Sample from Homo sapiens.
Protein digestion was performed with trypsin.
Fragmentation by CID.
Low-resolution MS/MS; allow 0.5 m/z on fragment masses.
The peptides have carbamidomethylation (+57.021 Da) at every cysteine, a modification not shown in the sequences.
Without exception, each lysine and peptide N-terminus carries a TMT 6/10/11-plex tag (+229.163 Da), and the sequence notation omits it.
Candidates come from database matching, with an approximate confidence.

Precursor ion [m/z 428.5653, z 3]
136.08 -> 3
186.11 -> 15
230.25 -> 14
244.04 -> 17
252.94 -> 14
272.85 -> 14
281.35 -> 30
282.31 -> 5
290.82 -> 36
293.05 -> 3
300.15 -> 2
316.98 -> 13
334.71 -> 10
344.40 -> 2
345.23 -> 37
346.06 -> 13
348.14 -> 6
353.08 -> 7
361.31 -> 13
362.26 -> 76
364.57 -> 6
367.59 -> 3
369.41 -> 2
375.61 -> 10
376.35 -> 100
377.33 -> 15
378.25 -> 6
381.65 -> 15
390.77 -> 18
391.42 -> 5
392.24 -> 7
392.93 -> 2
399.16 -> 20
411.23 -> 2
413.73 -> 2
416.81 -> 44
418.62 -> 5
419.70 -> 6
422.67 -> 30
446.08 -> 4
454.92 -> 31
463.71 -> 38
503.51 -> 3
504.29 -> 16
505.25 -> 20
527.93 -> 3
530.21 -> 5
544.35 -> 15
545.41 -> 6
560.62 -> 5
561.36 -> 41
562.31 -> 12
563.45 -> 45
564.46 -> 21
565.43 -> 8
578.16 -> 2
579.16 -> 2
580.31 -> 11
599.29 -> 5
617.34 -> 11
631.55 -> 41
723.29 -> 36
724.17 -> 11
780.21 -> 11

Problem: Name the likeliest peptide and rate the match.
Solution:
#1 GEFCGQK: highly likely, 95%

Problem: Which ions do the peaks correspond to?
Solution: 252.94 (y2^2) | 281.35 (y3^2) | 361.31 (y4^2) | 362.26 (b4^2) | 376.35 (y1) | 377.33 (y1 isotope) | 381.65 (b5-18^2) | 390.77 (b5^2) | 422.67 (precursor-18^3) | 454.92 (b6^2) | 504.29 (y2) | 544.35 (y3-17) | 545.41 (y3-17 isotope) | 561.36 (y3) | 562.31 (y3 isotope) | 563.45 (b3) | 564.46 (b3 isotope) | 723.29 (b4) | 724.17 (b4 isotope) | 780.21 (b5)

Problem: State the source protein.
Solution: Choline transporter-like protein 2 (SLC44A2, Q8IWA5), residues 71 to 77.

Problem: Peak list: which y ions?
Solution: y1, y2, y3 and y4.

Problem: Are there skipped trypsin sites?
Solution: The peptide contains none.

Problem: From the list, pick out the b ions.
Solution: b3, b4, b5 and b6.